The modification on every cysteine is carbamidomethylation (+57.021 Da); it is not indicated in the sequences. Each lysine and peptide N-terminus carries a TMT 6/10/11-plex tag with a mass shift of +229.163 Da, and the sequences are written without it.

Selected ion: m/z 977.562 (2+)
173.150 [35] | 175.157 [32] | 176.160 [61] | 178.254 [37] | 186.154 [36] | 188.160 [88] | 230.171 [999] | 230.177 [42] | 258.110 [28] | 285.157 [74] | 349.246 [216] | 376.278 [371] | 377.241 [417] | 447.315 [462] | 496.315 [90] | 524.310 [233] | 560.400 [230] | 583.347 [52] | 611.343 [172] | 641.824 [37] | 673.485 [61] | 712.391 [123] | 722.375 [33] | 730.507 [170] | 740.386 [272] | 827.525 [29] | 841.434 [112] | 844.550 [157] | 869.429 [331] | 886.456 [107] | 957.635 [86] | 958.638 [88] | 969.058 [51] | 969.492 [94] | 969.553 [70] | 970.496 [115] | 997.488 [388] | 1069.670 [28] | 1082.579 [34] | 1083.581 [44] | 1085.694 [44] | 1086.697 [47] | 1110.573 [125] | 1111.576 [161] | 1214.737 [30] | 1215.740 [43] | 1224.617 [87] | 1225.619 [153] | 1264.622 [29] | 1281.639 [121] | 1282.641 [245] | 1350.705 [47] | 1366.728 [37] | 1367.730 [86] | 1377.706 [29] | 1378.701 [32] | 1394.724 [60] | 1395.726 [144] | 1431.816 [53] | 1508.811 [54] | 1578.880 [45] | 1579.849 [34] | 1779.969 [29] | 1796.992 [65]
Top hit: FFSEEQLNGLIAK
Probability correct: 0.99
Next best: n/a
Elemental formula: C85[13C]8H146N18[15N]2O25; Monoisotopic mass: 1953.0977 Da; Matched intensity: 79%; Protein's organism: Desulfitobacterium hafniense; Measured neutral mass: 1953.109 Da
Fragment matches: {"230.17": "tag ion", "258.11": "int. EQ", "285.16": "int. LNG", "349.25": "a1+", "376.28": "y1+", "377.24": "b1+", "447.32": "y2+", "496.32": "a2+", "524.31": "b2+", "560.40": "y3+", "583.35": "a3+", "611.34": "b3+", "673.49": "y4+", "712.39": "a4+", "722.38": "b4-H2O+", "730.51": "y5+", "740.39": "b4+", "827.53": "y6-NH3+", "841.43": "a5+", "844.55": "y6+", "869.43": "b5+", "957.64": "y7+", "958.64": "y7+ isotope", "969.49": "a6+", "997.49": "b6+", "1082.58": "a7+", "1083.58": "a7+ isotope", "1085.69": "y8+", "1086.70": "y8+ isotope", "1110.57": "b7+", "1111.58": "b7+ isotope", "1214.74": "y9+", "1215.74": "y9+ isotope", "1224.62": "b8+", "1264.62": "b9-NH3+", "1281.64": "b9+", "1366.73": "a10+", "1377.71": "b10-NH3+", "1378.70": "b10-NH3+ isotope", "1394.72": "b10+"}

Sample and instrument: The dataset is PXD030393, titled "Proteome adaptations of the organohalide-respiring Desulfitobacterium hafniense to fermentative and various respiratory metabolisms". The sample was obtained from Desulfitobacterium hafniense DCB-2. Digestion of the proteins employed trypsin. The instrument in this experiment was Orbitrap Fusion Lumos; ions were fragmented by HCD.